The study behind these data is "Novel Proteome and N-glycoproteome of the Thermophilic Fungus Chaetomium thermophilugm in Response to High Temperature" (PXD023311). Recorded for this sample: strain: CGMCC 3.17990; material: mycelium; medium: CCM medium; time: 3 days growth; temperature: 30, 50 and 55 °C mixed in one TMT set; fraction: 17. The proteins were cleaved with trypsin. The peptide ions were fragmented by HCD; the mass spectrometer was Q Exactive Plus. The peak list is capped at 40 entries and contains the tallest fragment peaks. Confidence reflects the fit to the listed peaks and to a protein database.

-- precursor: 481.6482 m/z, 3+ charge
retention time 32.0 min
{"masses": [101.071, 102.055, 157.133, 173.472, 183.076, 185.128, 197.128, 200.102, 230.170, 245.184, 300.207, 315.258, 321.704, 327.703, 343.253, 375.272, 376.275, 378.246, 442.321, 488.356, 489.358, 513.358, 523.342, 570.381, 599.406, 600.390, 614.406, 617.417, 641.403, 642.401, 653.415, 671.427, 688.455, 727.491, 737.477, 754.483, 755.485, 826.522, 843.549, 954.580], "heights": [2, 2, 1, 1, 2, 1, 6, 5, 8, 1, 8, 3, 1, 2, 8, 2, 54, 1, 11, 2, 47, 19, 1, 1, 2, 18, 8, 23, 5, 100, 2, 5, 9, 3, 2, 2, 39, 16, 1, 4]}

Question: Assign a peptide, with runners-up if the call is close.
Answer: (tmt)-IVAELAQLK(tmt) (confidence 0.99)

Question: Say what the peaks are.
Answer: 101.071: imm. Q, 102.055: imm. E, 157.133: internal LA-CO, 185.128: internal LA, 200.102: internal AQ, 230.170: intact tag, 245.184: y2++, 315.258: a1, 343.253: b1, 376.275: y1, 442.321: b2, 489.358: y2, 513.358: b3, 599.406: y3-H2O, 600.390: y3-NH3, 614.406: a4, 617.417: y3, 642.401: b4, 671.427: y4-NH3, 688.455: y4, 727.491: a5, 737.477: b5-H2O, 755.485: b5, 826.522: b6, 954.580: b7

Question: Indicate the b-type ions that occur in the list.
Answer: b1, b2, b3, b4, b5, b6 and b7.

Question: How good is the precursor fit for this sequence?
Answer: theoretical_mz=481.6497; error=-3.2 ppm.

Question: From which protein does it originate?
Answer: Sugar phosphate phosphatase (CTHT_0068600, G0SH40, Chaetomium thermophilum), residues 58 to 66.

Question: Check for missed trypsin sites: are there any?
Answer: Missed sites: 0.